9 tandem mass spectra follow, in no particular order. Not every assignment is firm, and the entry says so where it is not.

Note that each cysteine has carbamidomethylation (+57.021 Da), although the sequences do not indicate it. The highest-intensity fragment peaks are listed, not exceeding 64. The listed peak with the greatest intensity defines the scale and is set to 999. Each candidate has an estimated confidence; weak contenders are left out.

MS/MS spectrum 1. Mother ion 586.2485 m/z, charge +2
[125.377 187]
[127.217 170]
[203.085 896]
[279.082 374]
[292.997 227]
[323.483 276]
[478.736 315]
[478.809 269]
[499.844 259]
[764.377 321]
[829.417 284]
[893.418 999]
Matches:
1. MM[Oxidation]ETGM[Oxidation]NVAR	35%
2. M[Oxidation]METGM[Oxidation]NVAR	20%
The peaks do not settle the modification site.
Ion assignments, taking the likeliest candidate: 764.377 y7, 893.418 y8 +E, 279.082 b2 +MM[Oxidation], 829.417 y8-CH4SO

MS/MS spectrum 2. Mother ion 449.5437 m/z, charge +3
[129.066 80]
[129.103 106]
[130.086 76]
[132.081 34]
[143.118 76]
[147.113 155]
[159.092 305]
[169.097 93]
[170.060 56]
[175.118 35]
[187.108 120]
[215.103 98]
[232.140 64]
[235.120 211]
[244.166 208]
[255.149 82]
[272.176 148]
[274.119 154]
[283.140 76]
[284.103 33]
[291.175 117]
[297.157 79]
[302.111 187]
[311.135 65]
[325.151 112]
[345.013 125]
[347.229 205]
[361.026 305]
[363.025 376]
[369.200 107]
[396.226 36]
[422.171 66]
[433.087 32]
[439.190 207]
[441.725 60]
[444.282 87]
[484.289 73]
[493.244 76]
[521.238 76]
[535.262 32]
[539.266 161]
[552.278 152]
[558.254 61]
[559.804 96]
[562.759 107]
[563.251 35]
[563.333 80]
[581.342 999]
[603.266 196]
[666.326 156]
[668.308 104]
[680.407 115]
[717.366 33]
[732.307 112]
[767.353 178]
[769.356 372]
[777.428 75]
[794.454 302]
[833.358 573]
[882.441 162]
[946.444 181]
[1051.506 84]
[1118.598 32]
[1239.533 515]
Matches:
1. VDWLTESM[Oxidation]HGR	99%
Ion assignments: 175.118 y1 +R, 232.140 y2 +G, 369.200 y3 +H, 603.266 y5 +SM[Oxidation], 732.307 y6 +E, 833.358 y7 +T, 946.444 y8 +L, 215.103 b2 +VD, 558.254 b9²⁺, 539.266 y5-CH4SO, 668.308 y6-CH4SO, 769.356 y7-CH4SO, 882.441 y8-CH4SO, 187.108 a2, 159.092 Imm-W

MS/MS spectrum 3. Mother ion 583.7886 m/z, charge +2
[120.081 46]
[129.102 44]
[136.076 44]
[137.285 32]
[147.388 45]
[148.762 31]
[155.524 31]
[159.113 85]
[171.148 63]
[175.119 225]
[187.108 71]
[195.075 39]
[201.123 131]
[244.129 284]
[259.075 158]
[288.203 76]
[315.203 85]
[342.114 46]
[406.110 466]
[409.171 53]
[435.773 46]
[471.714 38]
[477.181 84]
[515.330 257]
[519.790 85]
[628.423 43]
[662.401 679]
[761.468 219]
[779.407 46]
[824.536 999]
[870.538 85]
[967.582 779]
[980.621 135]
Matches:
1. [Gln->pyro-Glu]-QM[Oxidation]M[Oxidation]VFNLIR	99%
Ion assignments: 175.119 y1 +R, 288.203 y2 +I, 515.330 y4 +NL, 662.401 y5 +F, 761.468 y6 +V, 259.075 b2 +[Gln->pyro-Glu]-QM[Oxidation], 406.110 b3 +M[Oxidation], 195.075 b2-CH4SO, 342.114 b3-CH4SO, 120.081 Imm-F

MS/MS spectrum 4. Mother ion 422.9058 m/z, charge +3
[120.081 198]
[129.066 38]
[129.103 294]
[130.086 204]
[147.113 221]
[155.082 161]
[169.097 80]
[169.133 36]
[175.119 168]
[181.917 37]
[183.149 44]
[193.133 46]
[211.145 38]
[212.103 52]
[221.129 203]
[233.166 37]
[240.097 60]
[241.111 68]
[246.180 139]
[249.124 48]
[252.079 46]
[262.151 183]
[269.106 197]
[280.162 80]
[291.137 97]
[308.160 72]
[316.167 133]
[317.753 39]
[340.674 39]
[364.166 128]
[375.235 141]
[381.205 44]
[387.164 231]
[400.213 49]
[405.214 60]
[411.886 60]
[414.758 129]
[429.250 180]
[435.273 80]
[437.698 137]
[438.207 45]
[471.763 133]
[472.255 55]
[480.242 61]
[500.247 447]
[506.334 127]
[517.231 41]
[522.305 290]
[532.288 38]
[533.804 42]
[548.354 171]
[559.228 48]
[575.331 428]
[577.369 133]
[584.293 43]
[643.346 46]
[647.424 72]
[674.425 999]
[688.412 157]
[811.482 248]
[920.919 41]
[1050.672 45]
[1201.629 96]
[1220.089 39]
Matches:
1. NPLMHPAFIVK	99%
Ion assignments: 147.113 y1 +K, 246.180 y2 +V, 506.334 y4 +FI, 577.369 y5 +A, 674.425 y6 +P, 811.482 y7 +H, 471.763 y8²⁺ +M, 212.103 b2 +NP, 129.103 y1-H2O, 130.086 y1-NH3, 308.160 b3-NH3, 316.167 int PAF, 429.250 int PAFI, 120.081 Imm-F

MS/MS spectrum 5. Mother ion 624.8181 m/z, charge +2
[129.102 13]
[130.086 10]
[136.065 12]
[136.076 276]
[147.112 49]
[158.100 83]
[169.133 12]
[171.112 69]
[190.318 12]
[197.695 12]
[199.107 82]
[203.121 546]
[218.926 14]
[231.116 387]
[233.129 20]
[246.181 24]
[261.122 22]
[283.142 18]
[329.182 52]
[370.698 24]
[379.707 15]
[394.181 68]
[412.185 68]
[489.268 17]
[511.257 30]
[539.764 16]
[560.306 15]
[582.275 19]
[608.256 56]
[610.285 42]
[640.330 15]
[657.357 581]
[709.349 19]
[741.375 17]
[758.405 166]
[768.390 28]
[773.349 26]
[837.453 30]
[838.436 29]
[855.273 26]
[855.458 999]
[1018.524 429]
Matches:
1. MVYPTPANEVK	99%
Ion assignments: 147.112 y1 +K, 246.181 y2 +V, 489.268 y4 +NE, 560.306 y5 +A, 657.357 y6 +P, 329.182 y6²⁺, 758.405 y7 +T, 379.707 y7²⁺, 855.458 y8 +P, 1018.524 y9 +Y, 231.116 b2 +MV, 394.181 b3 +Y, 129.102 y1-H2O, 130.086 y1-NH3, 640.330 y6-NH3, 741.375 y7-NH3, 370.698 y7-H2O²⁺, 837.453 y8-H2O, 838.436 y8-NH3, 203.121 a2, 171.112 int PT-CO, 199.107 int PT, 233.129 int YP-CO, 261.122 int YP, 283.142 int PAN, 412.185 int PANE, 610.285 int PTPANE, 136.076 Imm-Y

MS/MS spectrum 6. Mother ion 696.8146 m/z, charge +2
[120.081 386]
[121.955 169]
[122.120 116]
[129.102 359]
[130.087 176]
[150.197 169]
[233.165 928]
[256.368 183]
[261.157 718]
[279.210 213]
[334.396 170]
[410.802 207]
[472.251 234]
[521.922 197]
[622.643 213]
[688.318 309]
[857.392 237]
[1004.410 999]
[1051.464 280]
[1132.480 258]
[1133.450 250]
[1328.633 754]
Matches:
1. FLQDHTDM[Oxidation]QNK	90%
Ion assignments: 261.157 b2 +FL, 857.392 b7, 1004.410 b8 +M[Oxidation], 1132.480 b9 +Q, 129.102 y1-H2O, 130.087 y1-NH3, 472.251 y4-CH4SO, 233.165 a2, 120.081 Imm-F

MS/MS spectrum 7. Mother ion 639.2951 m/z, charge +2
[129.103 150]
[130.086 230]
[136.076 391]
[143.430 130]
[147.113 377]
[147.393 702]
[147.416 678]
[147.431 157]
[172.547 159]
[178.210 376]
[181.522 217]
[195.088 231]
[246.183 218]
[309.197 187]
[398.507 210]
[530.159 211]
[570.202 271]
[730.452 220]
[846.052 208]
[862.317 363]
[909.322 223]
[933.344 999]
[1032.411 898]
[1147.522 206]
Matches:
1. HGEMDYEAVVK	99%
Ion assignments: 147.113 y1 +K, 246.183 y2 +V, 195.088 b2 +HG, 570.202 b5 +EMD, 862.317 b7 +YE, 933.344 b8 +A, 1032.411 b9 +V, 129.103 y1-H2O, 130.086 y1-NH3, 136.076 Imm-Y

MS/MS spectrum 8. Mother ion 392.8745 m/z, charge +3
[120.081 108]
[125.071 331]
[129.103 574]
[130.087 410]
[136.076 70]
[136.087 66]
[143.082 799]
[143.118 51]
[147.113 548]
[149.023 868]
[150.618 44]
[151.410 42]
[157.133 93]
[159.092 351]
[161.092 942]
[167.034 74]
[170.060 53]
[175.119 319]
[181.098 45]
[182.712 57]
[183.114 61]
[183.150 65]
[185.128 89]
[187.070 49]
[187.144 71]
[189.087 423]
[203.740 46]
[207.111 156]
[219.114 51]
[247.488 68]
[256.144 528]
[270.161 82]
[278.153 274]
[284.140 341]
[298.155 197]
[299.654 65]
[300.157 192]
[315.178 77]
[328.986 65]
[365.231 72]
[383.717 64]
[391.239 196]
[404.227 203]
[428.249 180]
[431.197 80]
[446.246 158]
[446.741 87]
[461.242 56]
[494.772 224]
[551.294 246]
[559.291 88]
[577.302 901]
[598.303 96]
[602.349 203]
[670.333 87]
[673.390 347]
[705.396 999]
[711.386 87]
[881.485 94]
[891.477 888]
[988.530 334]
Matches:
1. STPWKGELMK	99%
Ion assignments: 147.113 y1 +K, 278.153 y2 +M, 391.239 y3 +L, 577.302 y5 +GE, 705.396 y6 +K, 891.477 y7 +W, 446.246 y7²⁺, 988.530 y8 +P, 494.772 y8²⁺, 189.087 b2 +ST, 129.103 y1-H2O, 130.087 y1-NH3, 559.291 y5-H2O, 161.092 a2, 187.070 int GE, 256.144 int PW-CO, 284.140 int PW, 300.157 int GEL, 428.249 int KGEL, 431.197 int GELM, 598.303 int PWKGE, 711.386 int PWKGEL, 159.092 Imm-W

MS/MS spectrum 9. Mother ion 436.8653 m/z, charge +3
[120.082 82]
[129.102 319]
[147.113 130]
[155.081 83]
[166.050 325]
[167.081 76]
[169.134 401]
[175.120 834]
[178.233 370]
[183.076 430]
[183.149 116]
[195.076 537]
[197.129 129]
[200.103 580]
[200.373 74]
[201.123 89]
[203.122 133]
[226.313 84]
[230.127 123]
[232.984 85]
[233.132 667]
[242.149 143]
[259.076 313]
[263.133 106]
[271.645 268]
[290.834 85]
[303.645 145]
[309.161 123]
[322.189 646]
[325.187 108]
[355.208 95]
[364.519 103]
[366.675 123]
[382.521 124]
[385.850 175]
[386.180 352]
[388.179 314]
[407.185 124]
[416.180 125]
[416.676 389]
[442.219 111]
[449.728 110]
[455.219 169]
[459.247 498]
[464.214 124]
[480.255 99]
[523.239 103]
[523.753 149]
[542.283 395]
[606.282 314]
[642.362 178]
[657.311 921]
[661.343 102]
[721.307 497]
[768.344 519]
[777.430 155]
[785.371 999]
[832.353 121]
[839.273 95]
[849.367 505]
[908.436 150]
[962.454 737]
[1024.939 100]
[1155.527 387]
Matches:
1. AQM[Oxidation]LQDM[Oxidation]HFR	99%
Ion assignments: 175.120 y1 +R, 322.189 y2 +F, 459.247 y3 +H, 230.127 y3²⁺, 606.282 y4 +M[Oxidation], 303.645 y4²⁺, 721.307 y5 +D, 849.367 y6 +Q, 962.454 y7 +L, 200.103 b2 +AQ, 542.283 y4-CH4SO, 271.645 y4-CH4SO²⁺, 657.311 y5-CH4SO, 785.371 y6-CH4SO, 416.180 y6-H2O²⁺, 416.676 y6-NH3²⁺, 183.076 b2-NH3, 120.082 Imm-F

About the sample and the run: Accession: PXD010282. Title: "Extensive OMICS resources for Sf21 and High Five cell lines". The study's record names Spodoptera frugiperda and Trichoplusia ni. Digestion was done with trypsin. Fragment peaks have been charge-reduced to 1+ wherever their charge could be determined.